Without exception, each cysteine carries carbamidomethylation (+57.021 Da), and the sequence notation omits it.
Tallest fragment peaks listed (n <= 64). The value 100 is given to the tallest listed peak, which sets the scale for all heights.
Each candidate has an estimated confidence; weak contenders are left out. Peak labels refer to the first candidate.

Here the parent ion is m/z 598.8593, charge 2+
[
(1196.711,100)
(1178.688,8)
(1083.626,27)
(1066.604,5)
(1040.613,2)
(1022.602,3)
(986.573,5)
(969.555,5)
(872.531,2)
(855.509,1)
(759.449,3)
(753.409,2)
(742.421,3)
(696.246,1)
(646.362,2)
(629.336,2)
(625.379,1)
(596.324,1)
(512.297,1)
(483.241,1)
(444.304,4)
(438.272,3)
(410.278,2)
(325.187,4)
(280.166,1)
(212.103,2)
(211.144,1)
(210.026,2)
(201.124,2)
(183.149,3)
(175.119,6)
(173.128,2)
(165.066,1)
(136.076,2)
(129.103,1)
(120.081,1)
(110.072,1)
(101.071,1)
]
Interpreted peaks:
175.119 y1
444.304 y3
646.362 y5
759.449 y6
872.531 y7
986.573 y8
1083.626 y9
211.144 b2
325.187 b3
438.272 b4
753.409 b7
1022.602 b9
629.336 y5-NH3
742.421 y6-NH3
855.509 y7-NH3
969.555 y8-NH3
1066.604 y9-NH3
183.149 a2
410.278 a4
1196.711 prec
Match: LPNLLSDIRR (very high, 99%)
Mods: none
Molecular formula: C52H93N17O15
Calculated monoisotopic mass: 1195.7037 Da
Explained intensity: 85%
Cleavages seen: 7 of 9
Protein match: WH2 motif domain containing protein (ACA1_127630, L8GE17)
Taxon: Acanthamoeba castellanii

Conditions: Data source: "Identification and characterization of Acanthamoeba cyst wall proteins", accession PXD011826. The sample originates from Acanthamoeba castellanii str. Neff. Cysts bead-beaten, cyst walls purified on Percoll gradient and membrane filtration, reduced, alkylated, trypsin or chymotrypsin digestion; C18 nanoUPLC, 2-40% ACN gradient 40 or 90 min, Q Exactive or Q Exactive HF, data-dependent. The sample: strain: Neff; material: purified mature cyst walls. Peptides were produced with trypsin as the protease.